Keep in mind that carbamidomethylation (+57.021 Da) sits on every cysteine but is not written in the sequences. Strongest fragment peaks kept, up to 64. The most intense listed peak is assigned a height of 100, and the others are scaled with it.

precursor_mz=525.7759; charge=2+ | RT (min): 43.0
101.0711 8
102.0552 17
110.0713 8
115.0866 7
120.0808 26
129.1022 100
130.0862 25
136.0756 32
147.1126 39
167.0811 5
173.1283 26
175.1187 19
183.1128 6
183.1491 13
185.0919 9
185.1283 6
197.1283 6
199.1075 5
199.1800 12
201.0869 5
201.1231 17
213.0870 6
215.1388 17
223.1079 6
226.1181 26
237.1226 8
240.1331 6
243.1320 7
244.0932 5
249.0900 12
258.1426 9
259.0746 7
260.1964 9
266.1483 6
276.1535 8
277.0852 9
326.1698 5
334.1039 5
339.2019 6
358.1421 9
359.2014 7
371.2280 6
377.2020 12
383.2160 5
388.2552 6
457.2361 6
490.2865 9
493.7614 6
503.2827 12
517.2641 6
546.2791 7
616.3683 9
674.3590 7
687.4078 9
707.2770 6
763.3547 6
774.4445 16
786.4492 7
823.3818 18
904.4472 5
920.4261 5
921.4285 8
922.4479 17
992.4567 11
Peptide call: KVDW[Dioxidation]LTEK
Match confidence: 90%
Modified residues: dioxidation on W4; Molecular formula: C47H75N11O16; Calculated mass: 1049.5393 Da; Precursor mass error: -2.0 ppm; Share of listed intensity explained: 35%; Bond coverage: 6 of 7; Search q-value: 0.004; Measured neutral mass: 1049.537 Da
Annotated peaks:
129.1022: y1-H2O
147.1126: y1
130.0862: y1-NH3
823.3818: y6
922.4479: y7
102.0552: Imm-E
377.2020: y3
490.2865: y4
258.1426: y2-H2O
276.1535: y2
517.2641: precursor-NH3(2+)
326.1698: b3-NH3
904.4472: b7

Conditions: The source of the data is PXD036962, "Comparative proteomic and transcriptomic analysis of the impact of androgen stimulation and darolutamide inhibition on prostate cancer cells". This sample is of Homo sapiens origin. Peptides were generated by digestion with trypsin. The peptide ions were fragmented by HCD; the mass spectrometer was Q Exactive Plus.